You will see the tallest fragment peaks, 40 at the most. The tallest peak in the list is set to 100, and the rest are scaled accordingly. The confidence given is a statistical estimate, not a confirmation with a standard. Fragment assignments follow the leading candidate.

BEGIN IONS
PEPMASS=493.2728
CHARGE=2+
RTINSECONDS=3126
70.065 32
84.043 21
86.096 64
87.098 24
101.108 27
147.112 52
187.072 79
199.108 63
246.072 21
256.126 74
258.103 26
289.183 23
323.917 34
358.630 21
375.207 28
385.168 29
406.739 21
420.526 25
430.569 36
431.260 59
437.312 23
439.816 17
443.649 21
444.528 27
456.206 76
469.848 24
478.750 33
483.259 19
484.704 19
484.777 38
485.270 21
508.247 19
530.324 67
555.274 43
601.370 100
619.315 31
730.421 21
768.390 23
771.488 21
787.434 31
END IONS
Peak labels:
imm(E-H2O)	84.043
imm(L/I)	86.096
imm(K)	101.108
y1	147.112
internal GE	187.072
b2	199.108
b3	256.126
y3	289.183
b4	385.168
y5	431.260
b5	456.206
y6	530.324
b6	555.274
y7	601.370
y8	730.421
b9	768.390
y9	787.434
Proposed sequence: [+27.9949]-GLGEAVAAAAK (90%)
Modified residues: formylation on the N-terminus
Monoisotopic mass: 984.5240 Da
Error: +7.1 ppm
Share of listed intensity explained: 59%
Bonds covered: 8 of 10
Protein match: Leucine aminopeptidase 3 (L484_002874, W9RX96)
Protein positions: 172-182
Precursor neutral mass: 984.531 Da
Order taken from the database: G1-L2

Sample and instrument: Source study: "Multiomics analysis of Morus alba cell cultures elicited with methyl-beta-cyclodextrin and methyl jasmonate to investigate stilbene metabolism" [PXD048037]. Sampled organism(s): Morus alba. Morus alba cell suspension cultures were elicited with methyl-beta-cyclodextrin plus methyl jasmonate to study stilbene biosynthesis. Elicited and control cultures were sampled over a time course, and label-free proteomics was run at 24, 48 and 72 hours alongside RNA-seq used to reannotate the genome. Proteolytic enzyme: trypsin. Spectra were recorded on 6550 iFunnel Q-TOF LC/MS using CID fragmentation.